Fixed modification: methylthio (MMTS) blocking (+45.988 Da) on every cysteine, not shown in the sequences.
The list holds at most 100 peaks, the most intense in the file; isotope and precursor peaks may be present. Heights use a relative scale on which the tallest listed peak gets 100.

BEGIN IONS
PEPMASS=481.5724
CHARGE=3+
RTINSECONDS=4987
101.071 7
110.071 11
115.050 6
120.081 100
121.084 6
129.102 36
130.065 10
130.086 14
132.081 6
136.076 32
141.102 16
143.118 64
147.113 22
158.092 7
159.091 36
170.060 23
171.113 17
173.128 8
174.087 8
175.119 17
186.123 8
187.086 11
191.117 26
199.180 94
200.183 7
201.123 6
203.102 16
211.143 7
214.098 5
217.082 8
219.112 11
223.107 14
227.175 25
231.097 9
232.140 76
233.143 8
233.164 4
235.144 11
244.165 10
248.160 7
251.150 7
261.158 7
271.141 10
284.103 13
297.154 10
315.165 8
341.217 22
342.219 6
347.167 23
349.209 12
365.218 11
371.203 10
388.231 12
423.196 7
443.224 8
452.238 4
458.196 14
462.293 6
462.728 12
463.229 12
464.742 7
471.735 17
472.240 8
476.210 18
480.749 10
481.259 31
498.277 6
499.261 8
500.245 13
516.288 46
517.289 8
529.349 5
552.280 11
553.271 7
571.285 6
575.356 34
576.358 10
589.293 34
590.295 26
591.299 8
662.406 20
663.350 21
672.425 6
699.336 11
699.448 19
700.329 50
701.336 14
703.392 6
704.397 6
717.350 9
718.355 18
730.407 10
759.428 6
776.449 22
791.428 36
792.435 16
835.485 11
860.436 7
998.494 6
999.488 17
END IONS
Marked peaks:
175.12: y1
388.23: y3
516.29: y4
663.35: y5
315.17: b3
158.09: y1-NH3
371.20: y3-NH3
498.28: y4-H2O
499.26: y4-NH3
860.44: y7-H2O
297.15: b3-H2O
174.09: a2
101.07: Imm-Q
120.08: Imm-F
136.08: Imm-Y
121.08: Imm-F 13C
517.29: y4 13C
Potential peptides:
1. NSISYNTFQNVR: 99%
Chemical formula: C62H95N19O21
Calculated monoisotopic mass: 1441.6950 Da
Precursor error: +0.3 ppm
Matched intensity: 19%
Cleavages seen: 5 of 11
Protein match: Ubiquitin-conjugating enzyme E2 6 (UBC6, P33296)
Residues: 138-149
Organism: Saccharomyces cerevisiae
Observed mass: 1441.695 Da
Residues the ladder does not order: N1-I3, S4-T7, N10-V11

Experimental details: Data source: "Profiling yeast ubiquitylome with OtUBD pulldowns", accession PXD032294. The sample was sourced from Saccharomyces cerevisiae. Conditions of this sample: material: whole cell lysate, affinity pulldown eluate; medium: YPD; time: mid-exponential phase. Digestion protease: trypsin. The measurements were made on Q Exactive.